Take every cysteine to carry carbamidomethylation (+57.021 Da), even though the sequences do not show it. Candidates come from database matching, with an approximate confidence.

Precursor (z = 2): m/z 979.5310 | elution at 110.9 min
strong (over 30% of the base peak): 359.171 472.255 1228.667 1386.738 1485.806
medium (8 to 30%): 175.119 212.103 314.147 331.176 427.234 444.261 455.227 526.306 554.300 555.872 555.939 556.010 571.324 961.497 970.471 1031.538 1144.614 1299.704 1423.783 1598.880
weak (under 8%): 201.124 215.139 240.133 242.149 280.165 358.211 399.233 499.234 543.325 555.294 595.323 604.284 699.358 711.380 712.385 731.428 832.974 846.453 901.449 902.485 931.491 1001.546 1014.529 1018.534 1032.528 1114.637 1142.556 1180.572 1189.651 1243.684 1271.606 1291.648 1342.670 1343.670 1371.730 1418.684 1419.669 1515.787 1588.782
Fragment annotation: 175.119 y1, 604.284 y4, 931.491 y7, 1018.534 y8, 1228.667 y10, 1299.704 y11, 1386.738 y12, 1485.806 y13, 1598.880 y14, 699.358 y5-H2O, 455.227 b4-H2O, 554.300 b5-H2O, 201.124 internal LS, 215.139 internal TI
Putative peptide: (ac)-GPYLVSAPLSTIINWER
Match confidence: 0.90
Mods: acetylation on the N-terminus
Molecular formula: C91H140N22O26
Bonds covered: 9 of 16
Protein's organism: Homo sapiens
Neutral mass: 1957.047 Da

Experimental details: Taxon: Homo sapiens. Conditions of this sample: strain: NB4; material: cells; medium: RPMI-1640; method: label-free nanoLC-MS/MS, Q Exactive, Top10 HCD. The protease here was trypsin. Method used for fragmentation: HCD.